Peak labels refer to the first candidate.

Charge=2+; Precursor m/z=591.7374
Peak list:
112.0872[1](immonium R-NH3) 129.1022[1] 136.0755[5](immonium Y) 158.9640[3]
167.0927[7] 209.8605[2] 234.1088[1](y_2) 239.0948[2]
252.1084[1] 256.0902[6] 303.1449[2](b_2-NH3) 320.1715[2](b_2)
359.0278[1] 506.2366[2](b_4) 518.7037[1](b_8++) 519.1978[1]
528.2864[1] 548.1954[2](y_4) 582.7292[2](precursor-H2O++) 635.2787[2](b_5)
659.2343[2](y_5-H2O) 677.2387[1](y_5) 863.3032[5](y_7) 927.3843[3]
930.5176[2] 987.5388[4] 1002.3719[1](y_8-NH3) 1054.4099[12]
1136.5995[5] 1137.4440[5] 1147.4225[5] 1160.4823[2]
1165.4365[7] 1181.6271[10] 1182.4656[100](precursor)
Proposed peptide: YRGEEYESQ, carrying a sodium ion in place of a proton (+21.982 Da) at an undetermined site, 40%
Measured neutral mass: 1181.460 Da

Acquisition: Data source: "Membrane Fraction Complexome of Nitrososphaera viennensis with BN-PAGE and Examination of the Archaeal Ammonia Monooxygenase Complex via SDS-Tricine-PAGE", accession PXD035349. The biological source of the sample is Nitrososphaera viennensis EN76. Experimental condition: strain: EN76; material: membrane fraction; medium: freshwater medium with ammonium chloride and pyruvate; setting: continuous bioreactor culture; extract: n-dodecyl-beta-D-maltoside solubilised membrane proteins, gel bands. Digested with trypsin. Spectra were acquired on Q Exactive HF. Fragments with a clear isotope pattern were recalculated as singly charged ions.